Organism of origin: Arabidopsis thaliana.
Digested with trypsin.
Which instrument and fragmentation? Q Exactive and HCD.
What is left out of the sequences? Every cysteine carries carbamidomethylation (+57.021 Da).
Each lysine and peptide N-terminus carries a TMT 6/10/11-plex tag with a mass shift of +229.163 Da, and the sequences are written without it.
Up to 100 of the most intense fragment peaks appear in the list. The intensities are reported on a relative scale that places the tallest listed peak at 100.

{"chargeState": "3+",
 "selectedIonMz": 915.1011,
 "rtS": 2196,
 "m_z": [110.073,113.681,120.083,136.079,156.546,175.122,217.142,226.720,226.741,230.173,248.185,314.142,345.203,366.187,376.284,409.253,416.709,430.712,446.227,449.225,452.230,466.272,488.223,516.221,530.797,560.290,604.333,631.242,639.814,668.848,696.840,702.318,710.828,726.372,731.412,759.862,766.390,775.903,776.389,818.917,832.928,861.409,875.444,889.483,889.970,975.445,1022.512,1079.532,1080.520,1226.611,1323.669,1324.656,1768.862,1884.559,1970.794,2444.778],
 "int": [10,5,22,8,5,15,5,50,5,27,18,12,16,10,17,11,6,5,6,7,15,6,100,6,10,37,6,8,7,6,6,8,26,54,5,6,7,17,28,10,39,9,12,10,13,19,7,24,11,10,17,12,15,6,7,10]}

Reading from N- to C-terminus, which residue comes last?
Arginine, written R.

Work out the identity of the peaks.
ion	m/z
y1	175.122
y5	560.290
y8	875.444
y9	1022.512
y10	1079.532
y11	1226.611
y12	1323.669
y16	1768.862
b1	345.203
b4(2+)	366.187
b5(2+)	430.712
b6	975.445
b6(2+)	488.223
b10(2+)	710.828
b13(2+)	861.409
b10-17(2+)	702.318
internal PFGF	449.225
internal DRDE	516.221
imm F	120.083
whole tag	230.173
y10 M+1	1080.520
y12 M+1	1324.656

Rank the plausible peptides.
N(+0.98)DRDEDPSFNPFGFVTDNPSSR (confidence 99%)

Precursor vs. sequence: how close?
Since the calculated m/z is 915.0860, the error works out to +16.5 ppm.